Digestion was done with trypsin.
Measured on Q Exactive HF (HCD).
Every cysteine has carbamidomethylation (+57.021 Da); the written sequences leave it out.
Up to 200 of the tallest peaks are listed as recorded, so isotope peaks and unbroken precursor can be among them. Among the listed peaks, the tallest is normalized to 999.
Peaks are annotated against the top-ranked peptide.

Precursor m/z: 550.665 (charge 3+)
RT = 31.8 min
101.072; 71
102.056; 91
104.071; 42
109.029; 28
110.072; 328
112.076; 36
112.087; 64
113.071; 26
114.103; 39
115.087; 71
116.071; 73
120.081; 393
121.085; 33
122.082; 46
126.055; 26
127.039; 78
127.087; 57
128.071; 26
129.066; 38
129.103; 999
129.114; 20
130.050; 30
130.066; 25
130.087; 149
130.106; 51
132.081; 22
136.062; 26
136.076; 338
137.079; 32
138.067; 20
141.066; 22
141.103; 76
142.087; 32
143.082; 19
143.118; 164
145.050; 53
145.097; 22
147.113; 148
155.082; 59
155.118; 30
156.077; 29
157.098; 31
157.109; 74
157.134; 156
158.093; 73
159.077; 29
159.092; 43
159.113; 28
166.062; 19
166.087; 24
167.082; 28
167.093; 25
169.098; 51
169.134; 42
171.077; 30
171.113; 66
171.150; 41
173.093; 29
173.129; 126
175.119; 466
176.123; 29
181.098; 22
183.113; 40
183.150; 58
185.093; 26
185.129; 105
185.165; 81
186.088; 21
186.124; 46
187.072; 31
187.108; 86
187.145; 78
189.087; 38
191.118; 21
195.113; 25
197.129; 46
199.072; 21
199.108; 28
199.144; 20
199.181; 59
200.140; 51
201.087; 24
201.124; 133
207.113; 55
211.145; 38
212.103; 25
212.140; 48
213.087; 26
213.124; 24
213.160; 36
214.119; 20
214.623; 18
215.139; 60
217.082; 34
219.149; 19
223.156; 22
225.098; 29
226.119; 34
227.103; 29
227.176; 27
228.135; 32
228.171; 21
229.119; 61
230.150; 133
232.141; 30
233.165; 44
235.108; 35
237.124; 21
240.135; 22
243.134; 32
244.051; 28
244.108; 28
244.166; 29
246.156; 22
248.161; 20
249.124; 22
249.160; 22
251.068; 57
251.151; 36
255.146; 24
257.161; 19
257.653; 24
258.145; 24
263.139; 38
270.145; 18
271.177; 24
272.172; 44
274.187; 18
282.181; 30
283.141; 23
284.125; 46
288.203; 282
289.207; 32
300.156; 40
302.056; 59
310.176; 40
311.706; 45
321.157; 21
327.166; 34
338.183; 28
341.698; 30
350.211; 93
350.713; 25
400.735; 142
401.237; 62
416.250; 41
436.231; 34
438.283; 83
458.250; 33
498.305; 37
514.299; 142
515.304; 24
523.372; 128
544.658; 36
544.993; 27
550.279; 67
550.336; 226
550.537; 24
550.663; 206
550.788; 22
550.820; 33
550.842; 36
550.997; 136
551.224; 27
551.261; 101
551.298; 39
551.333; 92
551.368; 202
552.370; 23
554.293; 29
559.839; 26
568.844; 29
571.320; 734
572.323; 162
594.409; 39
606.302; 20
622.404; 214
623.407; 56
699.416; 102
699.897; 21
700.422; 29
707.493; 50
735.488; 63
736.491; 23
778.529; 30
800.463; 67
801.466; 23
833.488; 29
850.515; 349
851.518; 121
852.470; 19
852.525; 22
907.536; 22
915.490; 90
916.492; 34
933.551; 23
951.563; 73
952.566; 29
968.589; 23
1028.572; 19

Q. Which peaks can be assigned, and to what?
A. 571.320 y5 | 175.119 y1 | 850.515 b8 | 288.203 y2 | 622.404 b6 | 550.663 precursor^3+ | 572.323 y5 isotope | 400.735 y7^2+ | 514.299 y4 | 851.518 b8 isotope | 699.416 y6 | 350.211 y6^2+ | 102.056 Imm-E | 915.490 y8 | 438.283 b4 | 157.109 y1-H2O | 951.563 b9 | 158.093 y1-NH3 | 800.463 y7 | 112.087 Imm-R-NH3 | 735.488 b7 | 401.237 y7^2+ isotope | 623.407 b6 isotope | 707.493 a7 | 284.125 internal-GPE | 311.706 b6^2+ | 300.156 internal-ALD | 594.409 a6 | 544.658 precursor-H2O^3+ | 916.492 y8 isotope | 458.250 y8^2+ | 289.207 y2 isotope | 341.698 y6-NH3^2+ | 282.181 internal-PLA | 554.293 y5-NH3 | 833.488 b8-NH3 | 700.422 y6 isotope | 952.566 b9 isotope | 176.123 y1 isotope | 568.844 b11^2+ | 544.993 precursor-H2O^3+ isotope | 559.839 b11-H2O^2+ | 350.713 y6^2+ isotope | 515.304 y4 isotope | 257.653 y4^2+ | 271.177 y2-NH3 | 736.491 b7 isotope | 933.551 b9-H2O | 801.466 y7 isotope | 852.525 b8 2nd isotope | 129.114 a1 | 1028.572 y9

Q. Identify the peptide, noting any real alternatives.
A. RPLAIALDTKGPEIR
Reliability: almost certain